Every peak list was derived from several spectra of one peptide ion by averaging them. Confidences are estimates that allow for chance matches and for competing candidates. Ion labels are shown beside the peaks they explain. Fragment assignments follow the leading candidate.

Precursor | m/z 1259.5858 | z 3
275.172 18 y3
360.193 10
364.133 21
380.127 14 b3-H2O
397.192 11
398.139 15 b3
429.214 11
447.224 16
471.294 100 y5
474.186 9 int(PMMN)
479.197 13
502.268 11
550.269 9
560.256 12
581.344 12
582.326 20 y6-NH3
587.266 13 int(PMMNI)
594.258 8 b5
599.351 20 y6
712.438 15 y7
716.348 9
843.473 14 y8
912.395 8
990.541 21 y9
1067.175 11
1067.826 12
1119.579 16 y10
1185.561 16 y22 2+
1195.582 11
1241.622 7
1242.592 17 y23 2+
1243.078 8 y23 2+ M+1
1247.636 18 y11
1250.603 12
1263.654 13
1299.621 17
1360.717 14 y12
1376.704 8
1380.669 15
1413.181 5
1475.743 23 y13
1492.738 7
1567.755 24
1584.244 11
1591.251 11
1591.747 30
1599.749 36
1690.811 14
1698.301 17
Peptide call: YSM[Oxidation]PVPMMNIINGGEHADN[Deamidated]NVDIQEFMIQPVGAK
Confidence in the match: speculative, 30%
Other contenders: YSM[Oxidation]PVPMMNIIN[Deamidated]GGEHADNNVDIQEFMIQPVGAK, speculative, 30%; YSM[Oxidation]PVPMMNIINGGEHADNN[Deamidated]VDIQEFMIQPVGAK, speculative, 25%; another sequence or form, speculative, 15%
The doubt is over which residue is modified.
Protein match: Enolase (eno, P0A6P9) | Position in protein: 144-177 | Taxon: Escherichia coli

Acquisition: The sample analysed here came from Escherichia coli. MS2 fragmentation method: HCD.